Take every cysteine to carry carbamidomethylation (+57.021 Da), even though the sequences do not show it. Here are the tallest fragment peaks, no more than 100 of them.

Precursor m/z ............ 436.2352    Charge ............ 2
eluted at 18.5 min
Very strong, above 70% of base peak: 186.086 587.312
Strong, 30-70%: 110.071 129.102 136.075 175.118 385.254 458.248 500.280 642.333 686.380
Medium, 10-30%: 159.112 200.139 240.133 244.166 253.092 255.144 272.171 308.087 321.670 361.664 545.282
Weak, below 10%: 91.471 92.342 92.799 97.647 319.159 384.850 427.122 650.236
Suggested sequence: ANVSDLPR [firm]
Elemental formula: C36H62N12O13
Theoretical neutral mass: 870.4559 Da
Precursor mass error: -0.1 ppm
Share of listed intensity explained: 50%
Bond coverage: 6 of 7
From protein: Pyruvate synthase (MSMEG_4646, A0R171)
Neutral mass: 870.456 Da
Peak annotations: 175.12 y1, 186.09 b2, 255.14 y2-NH3, 272.17 y2, 385.25 y3, 500.28 y4, 587.31 y5, 686.38 y6

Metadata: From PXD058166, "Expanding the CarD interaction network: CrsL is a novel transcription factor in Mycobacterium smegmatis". Species: Mycolicibacterium smegmatis. The sample: material: cells; genotype: CarD-FLAG; treatment: anhydrotetracycline induction; dose: 1 ng/mL anhydrotetracycline; time: stationary phase (24 h); medium: Middlebrook 7H9 with 0.2% glycerol and 0.05% Tween 80; extract: anti-FLAG immunoprecipitation eluate. Protease for the digest: trypsin. Which instrument and fragmentation? Orbitrap Fusion Lumos and HCD.